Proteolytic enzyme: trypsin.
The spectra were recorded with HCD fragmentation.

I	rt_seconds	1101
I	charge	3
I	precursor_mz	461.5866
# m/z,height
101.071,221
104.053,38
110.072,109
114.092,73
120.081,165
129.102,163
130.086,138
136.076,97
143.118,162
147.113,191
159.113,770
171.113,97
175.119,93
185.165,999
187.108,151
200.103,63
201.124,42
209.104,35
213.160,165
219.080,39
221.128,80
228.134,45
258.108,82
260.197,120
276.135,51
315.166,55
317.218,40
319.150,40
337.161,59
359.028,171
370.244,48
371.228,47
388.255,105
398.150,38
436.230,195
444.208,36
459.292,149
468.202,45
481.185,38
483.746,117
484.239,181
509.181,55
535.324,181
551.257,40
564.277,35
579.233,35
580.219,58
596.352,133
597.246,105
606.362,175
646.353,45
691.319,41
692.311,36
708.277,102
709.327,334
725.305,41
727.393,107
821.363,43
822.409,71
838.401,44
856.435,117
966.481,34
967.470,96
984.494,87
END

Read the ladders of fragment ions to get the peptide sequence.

The precursor at m/z 461.5866, charge 3+, has a neutral mass of 1381.738 Da.

Beginning at water plus a proton (19.018), read the y ions from the C-terminus:
y1 147.113: +128.095 = K
y2 260.197: +113.084 = L/I
y3 388.255: +128.058 = Q
y4 459.292: +71.037 = A
y5 596.352: +137.060 = H
y6 727.393: +131.041 = M
y7 856.435: +129.042 = E
y8 984.494: +128.059 = Q
Whole peptide (MH+) minus the last y ion: 398.25 = residues left unassigned

Sequence with mass gaps: [gap 398.25]QEMHAQLK. L is written for L/I.

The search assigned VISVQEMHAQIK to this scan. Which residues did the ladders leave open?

398.25: VISV, 398.253 by calculation
Total: 1381.739 Da calculated, 1381.738 Da from the precursor.

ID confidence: 0.99
Fragment annotation: 185.165 (a2), 101.071 (immonium Q), 147.113 (y1), 484.239 (y8-NH3(2+)), 213.160 (b2), 129.102 (y1-H2O), 459.292 (y4), 130.086 (y1-NH3), 596.352 (y5), 260.197 (y2), 856.435 (y7), 483.746 (y8-H2O(2+)), 110.072 (immonium H), 727.393 (y6), 388.255 (y3), 967.470 (y8-NH3), 984.494 (y8), 337.161 (internal HAQ), 315.166 (internal SVQ), 370.244 (y3-H2O), 371.228 (y3-NH3), 468.202 (internal MHAQ), 104.053 (immonium M), 398.150 (internal EMH), 444.208 (internal SVQE), 966.481 (y8-H2O)
Another precursor seems to contribute: VLGTDGFGR [z=2] - 175.119 (y1), 436.230 (y4), 551.257 (y5), 709.327 (y7), 822.409 (y8)